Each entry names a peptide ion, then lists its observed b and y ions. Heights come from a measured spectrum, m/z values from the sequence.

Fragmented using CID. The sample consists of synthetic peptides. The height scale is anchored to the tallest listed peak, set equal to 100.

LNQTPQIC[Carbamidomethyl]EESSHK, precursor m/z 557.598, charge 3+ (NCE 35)
1214.547 1 <y10>
989.436 2 <y8>
876.352 4 <y7>
779.352 40 <y13^2>
762.841 5 <b13^2>
722.330 90 <y12^2>
716.321 5 <y6>
682.352 2 <b6>
658.301 69 <y11^2>
607.777 100 <y10^2>
587.278 5 <y5>
495.221 3 <y8^2>
458.236 4 <y4>
457.241 8 <b4>
438.679 7 <y7^2>
371.204 1 <y3>
356.193 6 <b3>
229.622 2 <y4^2>
228.134 16 <b2>

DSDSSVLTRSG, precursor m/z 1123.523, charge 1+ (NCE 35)
1048.491 4 <b10>
1008.496 79 <y10>
961.458 7 <b9>
921.464 4 <y9>
806.437 100 <y8>
719.405 2 <y7>
632.373 1 <y6>

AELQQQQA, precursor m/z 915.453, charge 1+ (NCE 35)
844.416 2 <y7>
826.405 100 <b7>
715.373 45 <y6>
698.347 74 <b6>
602.289 15 <y5>
570.288 25 <b5>
474.231 11 <y4>
442.230 7 <b4>
346.172 6 <y3>
314.171 2 <b3>

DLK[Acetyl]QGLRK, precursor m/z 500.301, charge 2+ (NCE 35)
853.489 32 <b7>
771.484 33 <y6>
697.388 3 <b6>
601.378 77 <y5>
584.304 18 <b5>
527.282 1 <b4>
473.319 58 <y4>
442.787 100 <y7^2>
427.248 10 <b7^2>
416.298 8 <y3>
399.224 53 <b3>
386.245 84 <y6^2>
303.214 8 <y2>
301.193 2 <y5^2>
292.656 3 <b5^2>
229.118 7 <b2>
147.113 6 <y1>

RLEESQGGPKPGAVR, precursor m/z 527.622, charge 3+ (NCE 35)
1082.559 3 <b10>
954.464 1 <b9>
857.411 39 <b8>
838.489 7 <y9>
800.390 11 <b7>
781.468 4 <y8>
743.368 14 <b6>
724.446 11 <y7>
712.878 10 <y14^2>
703.873 9 <b14^2>
656.336 7 <y13^2>
654.339 5 <b13^2>
627.394 6 <y6>
618.820 2 <b12^2>
615.310 8 <b5>
591.815 7 <y12^2>
590.309 4 <b11^2>
541.783 2 <b10^2>
499.299 100 <y5>
483.778 4 <y10^2>
477.736 2 <b9^2>
429.209 2 <b8^2>
419.748 12 <y9^2>
402.246 6 <y4>
400.698 6 <b7^2>
399.235 10 <b3>
391.238 8 <y8^2>
372.188 2 <b6^2>
362.727 5 <y7^2>
345.224 2 <y3>
314.200 1 <y6^2>
308.158 1 <b5^2>
274.187 1 <y2>
270.192 4 <b2>
250.153 3 <y5^2>
175.119 7 <y1>